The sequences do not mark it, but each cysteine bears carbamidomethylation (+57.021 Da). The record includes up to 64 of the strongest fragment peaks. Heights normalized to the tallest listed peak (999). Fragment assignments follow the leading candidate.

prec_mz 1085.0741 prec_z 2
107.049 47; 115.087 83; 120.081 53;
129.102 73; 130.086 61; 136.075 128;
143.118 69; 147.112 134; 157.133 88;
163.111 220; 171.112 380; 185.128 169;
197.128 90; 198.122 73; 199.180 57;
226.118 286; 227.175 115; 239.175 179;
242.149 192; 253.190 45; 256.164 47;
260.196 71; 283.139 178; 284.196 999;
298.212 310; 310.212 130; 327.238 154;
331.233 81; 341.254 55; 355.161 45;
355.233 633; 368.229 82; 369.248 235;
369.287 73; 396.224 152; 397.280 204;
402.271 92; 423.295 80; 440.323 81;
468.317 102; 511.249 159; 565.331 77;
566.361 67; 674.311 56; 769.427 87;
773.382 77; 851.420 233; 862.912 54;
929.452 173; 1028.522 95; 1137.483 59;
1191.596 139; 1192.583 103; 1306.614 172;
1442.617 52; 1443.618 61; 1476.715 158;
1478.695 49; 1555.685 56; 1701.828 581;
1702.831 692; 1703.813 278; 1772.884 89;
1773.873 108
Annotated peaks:
- y1 +K, 147.112
- y2 +I, 260.196
- y3 +A, 331.233
- y4 +A, 402.271
- y5 +Y, 565.331
- y7 +GF, 769.427
- y8 +C, 929.452
- y9 +V, 1028.522
- y11 +DY, 1306.614
- y13 +GI, 1476.715
- y15 +PQ, 1701.828
- y15^2, 851.420
- b2 +VA, 171.112
- b3 +I, 284.196
- b4 +L, 397.280
- b5 +A, 468.317
- y1-H2O, 129.102
- y1-NH3, 130.086
- a2, 143.118
- a4, 369.287
- a5, 440.323
- AI-CO internal, 157.133
- AI internal, 185.128
- PQ-CO internal, 198.122
- IL-CO internal, 199.180
- PQ internal, 226.118
- IL internal, 227.175
- AAI internal, 256.164
- PQG internal, 283.139
- AIL internal, 298.212
- AILA internal, 369.248
- PQGI internal, 396.224
- PQGID internal, 511.249
- PQGIDY internal, 674.311
- F immonium, 120.081
- Y immonium, 136.075
- y15 iso1, 1702.831
Possible peptides:
  VAILAPQGIDYVCGFYAAIK - very strong
Modified residues: only the fixed ones
Molecular formula: C102H157N23O27S
Monoisotopic mass: 2168.1340 Da
Explained intensity: 68%
Bonds covered: 14 of 19
Measured neutral mass: 2168.134 Da

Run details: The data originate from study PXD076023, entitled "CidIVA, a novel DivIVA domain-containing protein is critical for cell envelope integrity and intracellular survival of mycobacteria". Proteins were digested with trypsin. Precursors were fragmented using HCD; instrument: orbitrap.